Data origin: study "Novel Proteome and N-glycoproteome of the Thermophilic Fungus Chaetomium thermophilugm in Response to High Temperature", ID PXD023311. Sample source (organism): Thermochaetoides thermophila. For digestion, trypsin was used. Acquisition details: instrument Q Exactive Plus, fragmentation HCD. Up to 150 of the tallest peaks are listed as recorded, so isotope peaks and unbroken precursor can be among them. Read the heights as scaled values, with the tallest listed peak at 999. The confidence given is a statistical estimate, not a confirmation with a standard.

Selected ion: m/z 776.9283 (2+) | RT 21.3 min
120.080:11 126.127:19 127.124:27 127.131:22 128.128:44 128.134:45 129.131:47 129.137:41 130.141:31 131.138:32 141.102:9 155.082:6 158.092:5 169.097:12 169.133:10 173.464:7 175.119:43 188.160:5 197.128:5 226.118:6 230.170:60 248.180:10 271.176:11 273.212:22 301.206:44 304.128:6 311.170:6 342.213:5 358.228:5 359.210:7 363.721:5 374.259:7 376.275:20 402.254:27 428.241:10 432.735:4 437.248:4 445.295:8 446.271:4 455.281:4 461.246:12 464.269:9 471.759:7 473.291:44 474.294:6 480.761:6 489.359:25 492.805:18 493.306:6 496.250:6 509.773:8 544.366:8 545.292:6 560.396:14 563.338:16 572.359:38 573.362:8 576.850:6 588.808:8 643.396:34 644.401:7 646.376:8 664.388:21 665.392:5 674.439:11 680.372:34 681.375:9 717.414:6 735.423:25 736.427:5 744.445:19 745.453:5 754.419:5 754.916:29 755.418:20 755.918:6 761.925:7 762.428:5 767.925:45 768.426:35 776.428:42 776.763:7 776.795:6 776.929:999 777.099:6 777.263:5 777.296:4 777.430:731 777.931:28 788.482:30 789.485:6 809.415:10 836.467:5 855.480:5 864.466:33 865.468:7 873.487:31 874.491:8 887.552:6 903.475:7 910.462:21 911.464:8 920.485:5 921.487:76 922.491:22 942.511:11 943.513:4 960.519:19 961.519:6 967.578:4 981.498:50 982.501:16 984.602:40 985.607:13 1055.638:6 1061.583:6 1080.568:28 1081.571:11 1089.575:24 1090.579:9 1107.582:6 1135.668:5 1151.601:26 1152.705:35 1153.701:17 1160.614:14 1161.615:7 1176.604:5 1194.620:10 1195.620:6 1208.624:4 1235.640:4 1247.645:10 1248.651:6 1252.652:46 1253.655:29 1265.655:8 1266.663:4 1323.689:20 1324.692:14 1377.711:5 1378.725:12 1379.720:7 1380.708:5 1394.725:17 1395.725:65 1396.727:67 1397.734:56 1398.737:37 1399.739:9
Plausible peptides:
- [+229.1629]-ATAVATESFSAIR 0.99
Molecular formula: C65[13C]4H114N17[15N]O22
Mass error: -2.5 ppm
Matched intensity: 54%
Backbone bonds with an ion: 12 of 12
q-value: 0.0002
Organism: Chaetomium thermophilum
Neutral mass: 1551.842 Da
Peaks accounted for: 120.080 (imm F), 126.127 (reporter), 127.124 (reporter), 127.131 (reporter), 128.128 (reporter), 128.134 (reporter), 129.131 (reporter), 129.137 (reporter), 130.141 (reporter), 131.138 (reporter), 158.092 (y1-NH3+), 175.119 (y1+), 230.170 (tag ion), 271.176 (y2-NH3+), 273.212 (a1+), 301.206 (b1+), 342.213 (y3-NH3+), 374.259 (a2+), 402.254 (b2+), 445.295 (a3+), 446.271 (y4+), 455.281 (b3-H2O+), 473.291 (b3+), 474.294 (b3+ iso1), 544.366 (a4+), 572.359 (b4+), 573.362 (b4+ iso1), 643.396 (b5+), 644.401 (b5+ iso1), 680.372 (y6+), 681.375 (y6+ iso1), 744.445 (b6+), 745.453 (b6+ iso1), 767.925 (precursor-H2O++), 768.426 (precursor-H2O++ iso1), 776.929 (precursor++), 809.415 (y7+), 855.480 (b7-H2O+), 873.487 (b7+), 874.491 (b7+ iso1), 910.462 (y8+), 911.464 (y8+ iso1), 942.511 (b8-H2O+), 943.513 (b8-H2O+ iso1), 960.519 (b8+), 961.519 (b8+ iso1), 981.498 (y9+), 982.501 (y9+ iso1), 1080.568 (y10+), 1081.571 (y10+ iso1), 1089.575 (b9-H2O+), 1090.579 (b9-H2O+ iso1), 1107.582 (b9+), 1151.601 (y11+), 1176.604 (b10-H2O+), 1194.620 (b10+), 1195.620 (b10+ iso1), 1247.645 (b11-H2O+), 1248.651 (b11-H2O+ iso1), 1252.652 (y12+), 1253.655 (y12+ iso1), 1265.655 (b11+), 1266.663 (b11+ iso1)